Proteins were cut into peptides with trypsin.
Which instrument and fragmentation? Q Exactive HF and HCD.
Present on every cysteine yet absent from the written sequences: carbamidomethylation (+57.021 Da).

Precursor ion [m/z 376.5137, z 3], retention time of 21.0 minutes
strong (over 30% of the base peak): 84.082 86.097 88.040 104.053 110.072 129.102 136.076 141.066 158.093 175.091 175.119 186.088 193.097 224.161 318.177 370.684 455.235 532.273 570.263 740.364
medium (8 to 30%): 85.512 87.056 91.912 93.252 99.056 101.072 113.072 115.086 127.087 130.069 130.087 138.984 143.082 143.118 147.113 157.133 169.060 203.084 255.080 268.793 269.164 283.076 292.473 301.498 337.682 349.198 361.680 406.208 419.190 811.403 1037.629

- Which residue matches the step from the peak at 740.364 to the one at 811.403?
  Measured gap 71.039 versus residue mass 71.037: a match to alanine (A).

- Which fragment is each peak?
  y1 +K = 147.113 | y4 +GGG = 318.177 | y5 +H = 455.235 | y6 +D = 570.263 | y8 +GL = 740.364 | y8++ = 370.684 | y9 +A = 811.403 | y9++ = 406.208 | b2 +NA = 186.088 | y1-H2O = 129.102 | y1-NH3 = 130.087 | y8-H2O++ = 361.680 | b2-NH3 = 169.060 | a1 = 87.056 | a2 = 158.093 | internal AM-CO = 175.091 | internal AM = 203.084 | immonium K-NH3 = 84.082 | immonium L/I = 86.097 | immonium D = 88.040 | immonium M = 104.053 | immonium H = 110.072

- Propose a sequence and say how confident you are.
  NAMAGLDHGGGK
Probability: 99%

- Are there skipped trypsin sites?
  Zero missed sites.

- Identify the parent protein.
  Valine dehydrogenase (OGH68_17450, A0ABY6IAU2), residues 80 to 91.